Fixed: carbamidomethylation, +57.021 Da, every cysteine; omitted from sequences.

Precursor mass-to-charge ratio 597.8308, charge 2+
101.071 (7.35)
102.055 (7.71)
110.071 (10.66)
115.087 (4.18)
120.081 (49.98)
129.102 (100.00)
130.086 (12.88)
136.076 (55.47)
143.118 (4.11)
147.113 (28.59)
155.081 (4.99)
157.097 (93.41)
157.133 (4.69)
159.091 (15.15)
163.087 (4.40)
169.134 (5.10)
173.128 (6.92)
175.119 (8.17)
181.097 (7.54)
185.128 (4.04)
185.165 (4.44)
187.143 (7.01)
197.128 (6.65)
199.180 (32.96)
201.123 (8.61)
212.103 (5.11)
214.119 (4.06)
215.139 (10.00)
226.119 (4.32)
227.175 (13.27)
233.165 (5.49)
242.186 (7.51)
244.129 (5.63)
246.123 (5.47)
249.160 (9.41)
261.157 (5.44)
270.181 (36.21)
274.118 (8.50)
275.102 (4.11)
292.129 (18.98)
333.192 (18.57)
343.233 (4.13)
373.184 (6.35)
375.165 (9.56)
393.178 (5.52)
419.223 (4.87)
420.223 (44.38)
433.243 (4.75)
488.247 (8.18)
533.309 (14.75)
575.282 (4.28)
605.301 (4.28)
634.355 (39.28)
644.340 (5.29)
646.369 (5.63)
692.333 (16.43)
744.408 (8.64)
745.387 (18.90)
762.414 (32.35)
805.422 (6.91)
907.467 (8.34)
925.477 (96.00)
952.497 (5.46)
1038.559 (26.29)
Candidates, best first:
  [+43.0058]-LIYQTLSWK (very high, 99%)
PTMs: carbamylation on the N-terminus
Matched intensity: 74%
Protein: Poly(A)-specific ribonuclease PARN (PARN, O95453)
Residues: 212-220
Species: Homo sapiens
Measured neutral mass: 1193.647 Da
Residues whose order the peaks leave open: none
Ions assigned:
a1 129.102
y7 925.477
b1 157.097
Y immonium 136.076
y3 420.223
y5 634.355
b2 270.181
y6 762.414
y1 147.113
y8 1038.559
internal YQ 292.129
y6-17 745.387
y2 333.192
W immonium 159.091
y4 533.309
y1-17 130.086
internal TL 215.139
internal YQT-18 375.165
y6-18 744.408
internal LS 201.123
internal SW 274.118
y7-18 907.467
internal TLSW 488.247
a2 242.186
Q immonium 101.071
internal TL-28 187.143
internal LS-28 173.128
internal TL-18 197.128
internal YQT 393.178
internal SW-28 246.123
b5-18 644.340
b3 433.243

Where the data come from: Source species: Homo sapiens. Sample conditions: material: cell line; strain: KURAMOCHI. Cleaved with trypsin. Fragmented using HCD.